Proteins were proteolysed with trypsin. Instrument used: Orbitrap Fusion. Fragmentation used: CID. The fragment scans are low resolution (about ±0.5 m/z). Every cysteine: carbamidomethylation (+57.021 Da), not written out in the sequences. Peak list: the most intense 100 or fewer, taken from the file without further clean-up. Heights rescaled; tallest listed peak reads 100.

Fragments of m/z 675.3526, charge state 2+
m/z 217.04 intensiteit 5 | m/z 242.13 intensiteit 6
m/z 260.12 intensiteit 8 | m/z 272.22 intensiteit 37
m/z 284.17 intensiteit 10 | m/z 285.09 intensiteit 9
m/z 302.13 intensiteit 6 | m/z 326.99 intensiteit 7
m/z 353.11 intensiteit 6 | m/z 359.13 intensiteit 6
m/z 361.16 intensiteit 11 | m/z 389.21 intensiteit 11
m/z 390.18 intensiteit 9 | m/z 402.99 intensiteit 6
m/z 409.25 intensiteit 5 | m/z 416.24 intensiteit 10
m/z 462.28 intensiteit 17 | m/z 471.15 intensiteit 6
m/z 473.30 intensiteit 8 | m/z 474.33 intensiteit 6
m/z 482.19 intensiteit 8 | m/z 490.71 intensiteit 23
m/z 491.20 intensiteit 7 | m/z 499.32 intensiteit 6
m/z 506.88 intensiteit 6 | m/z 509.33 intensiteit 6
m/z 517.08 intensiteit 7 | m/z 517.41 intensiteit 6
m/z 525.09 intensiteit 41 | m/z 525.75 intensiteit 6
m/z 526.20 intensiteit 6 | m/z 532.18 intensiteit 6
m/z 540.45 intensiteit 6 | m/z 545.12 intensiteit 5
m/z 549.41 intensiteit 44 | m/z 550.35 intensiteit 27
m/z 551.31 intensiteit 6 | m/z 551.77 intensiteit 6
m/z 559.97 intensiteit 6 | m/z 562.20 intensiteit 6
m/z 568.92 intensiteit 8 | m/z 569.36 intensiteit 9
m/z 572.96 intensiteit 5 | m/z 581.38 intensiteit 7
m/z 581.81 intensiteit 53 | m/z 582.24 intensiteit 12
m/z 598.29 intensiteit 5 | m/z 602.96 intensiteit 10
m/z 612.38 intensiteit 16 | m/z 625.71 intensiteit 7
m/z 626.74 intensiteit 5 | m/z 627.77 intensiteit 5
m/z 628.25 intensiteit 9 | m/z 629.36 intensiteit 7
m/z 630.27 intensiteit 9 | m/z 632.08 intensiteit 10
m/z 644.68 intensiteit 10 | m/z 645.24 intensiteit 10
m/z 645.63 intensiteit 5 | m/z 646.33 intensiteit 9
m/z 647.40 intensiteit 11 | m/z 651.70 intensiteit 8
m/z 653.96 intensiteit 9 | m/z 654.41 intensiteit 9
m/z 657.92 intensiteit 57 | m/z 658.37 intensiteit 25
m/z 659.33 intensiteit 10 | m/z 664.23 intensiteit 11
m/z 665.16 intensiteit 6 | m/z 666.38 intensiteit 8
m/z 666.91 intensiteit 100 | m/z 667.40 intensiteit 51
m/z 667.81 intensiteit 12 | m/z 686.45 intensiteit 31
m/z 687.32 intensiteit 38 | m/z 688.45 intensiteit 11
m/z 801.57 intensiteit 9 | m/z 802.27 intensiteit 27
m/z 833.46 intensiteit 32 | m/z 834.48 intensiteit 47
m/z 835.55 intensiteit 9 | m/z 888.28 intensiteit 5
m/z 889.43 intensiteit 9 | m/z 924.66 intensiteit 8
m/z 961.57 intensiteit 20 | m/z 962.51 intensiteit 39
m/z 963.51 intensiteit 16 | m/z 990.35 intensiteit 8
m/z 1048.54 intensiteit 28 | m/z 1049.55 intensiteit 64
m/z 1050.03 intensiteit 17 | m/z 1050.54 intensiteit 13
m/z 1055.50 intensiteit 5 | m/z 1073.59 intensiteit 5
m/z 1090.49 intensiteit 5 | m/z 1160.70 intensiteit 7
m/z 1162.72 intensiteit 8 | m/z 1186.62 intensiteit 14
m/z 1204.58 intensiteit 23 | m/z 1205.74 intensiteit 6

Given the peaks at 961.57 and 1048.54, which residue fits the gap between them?
The gap amounts to 86.97; the matching residue is serine (S) at residue mass 87.03.

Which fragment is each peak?
581.81 (y(10)^2+); 549.41 (y(5)); 525.09 (y(9)^2+); 833.46 (y(7)); 686.45 (y(6)); 1048.54 (y(9)); 961.57 (y(8)); 462.28 (y(4)); 1186.62 (b(11)-NH3); 361.16 (y(3) or a(4)); 389.21 (b(4)); 647.40 (b(6)-NH3); 664.23 (b(6)); 284.17 (b(3)-H2O); 801.57 (b(7)); 260.12 (y(2)); 666.38 (parent-H2O^2+); 499.32 (b(5)-H2O); 665.16 (b(6) iso1); 302.13 (b(3)); 517.41 (b(5)); 242.13 (y(2)-H2O); 1090.49 (b(10)); 1073.59 (b(10)-NH3)

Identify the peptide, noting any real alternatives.
  TSISQFHSTTIK [0.99]

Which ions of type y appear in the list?
y2, y4, y5, y6, y7, y8, y9 and y10.

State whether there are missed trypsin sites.
Missed sites: 0.

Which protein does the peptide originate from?
60S ribosomal protein L18a (AB1Y20_003083, A0AB34JCL2), residues 157 to 168.